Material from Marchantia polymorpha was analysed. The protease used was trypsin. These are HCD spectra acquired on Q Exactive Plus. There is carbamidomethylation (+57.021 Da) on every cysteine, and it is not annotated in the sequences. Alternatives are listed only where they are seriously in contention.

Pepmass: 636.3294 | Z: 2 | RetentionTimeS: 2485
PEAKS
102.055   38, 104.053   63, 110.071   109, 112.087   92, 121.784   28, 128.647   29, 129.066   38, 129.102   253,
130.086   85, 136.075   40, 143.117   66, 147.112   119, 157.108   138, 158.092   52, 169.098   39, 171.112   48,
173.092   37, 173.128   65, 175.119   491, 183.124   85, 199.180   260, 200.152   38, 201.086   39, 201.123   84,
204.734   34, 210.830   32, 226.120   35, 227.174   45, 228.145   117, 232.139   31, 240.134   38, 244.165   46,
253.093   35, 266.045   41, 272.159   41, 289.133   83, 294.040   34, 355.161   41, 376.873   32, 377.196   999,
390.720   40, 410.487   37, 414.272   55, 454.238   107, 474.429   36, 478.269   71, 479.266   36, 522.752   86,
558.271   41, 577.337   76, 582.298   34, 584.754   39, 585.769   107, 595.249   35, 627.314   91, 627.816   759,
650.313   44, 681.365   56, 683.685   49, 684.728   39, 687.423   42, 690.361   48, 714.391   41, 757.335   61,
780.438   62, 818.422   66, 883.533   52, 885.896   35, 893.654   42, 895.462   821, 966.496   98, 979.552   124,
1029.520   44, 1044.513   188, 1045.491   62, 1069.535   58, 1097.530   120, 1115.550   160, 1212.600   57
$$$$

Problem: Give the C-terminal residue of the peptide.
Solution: R, that is, arginine.

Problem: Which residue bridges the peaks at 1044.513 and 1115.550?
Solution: They sit 71.037 apart, and that matches alanine (A) (residue mass 71.037).

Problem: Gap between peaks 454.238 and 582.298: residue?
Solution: Observed difference: 128.060. Matching residue: glutamine (Q). Residue mass: 128.059.

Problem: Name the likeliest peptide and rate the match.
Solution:
  RAPEQVVDAMR, 99%

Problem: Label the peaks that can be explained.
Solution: 102.055 imm(E), 104.053 imm(M), 112.087 imm(R-NH3), 157.108 y1-H2O, 158.092 y1-NH3, 169.098 AP internal, 175.119 y1, 200.152 a2, 228.145 b2, 289.133 y2-NH3, 355.161 PEQ internal, 377.196 y3, 390.720 b7 2+, 454.238 b4, 522.752 y9 2+, 558.271 y10 2+, 582.298 b5, 627.314 precursor-H2O 2+, 627.816 precursor-NH3 2+, 681.365 b6, 690.361 y6, 780.438 b7, 818.422 y7, 895.462 b8, 966.496 b9, 1044.513 y9, 1097.530 b10, 1115.550 y10

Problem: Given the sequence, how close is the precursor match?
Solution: Error -0.8 ppm vs. calculated m/z 636.3299.

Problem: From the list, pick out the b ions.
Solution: b2, b4, b5, b6, b7, b8, b9 and b10.

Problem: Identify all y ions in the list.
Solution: y1, y3, y6, y7, y9 and y10.

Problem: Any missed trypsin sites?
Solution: Total missed: 1 (after R1).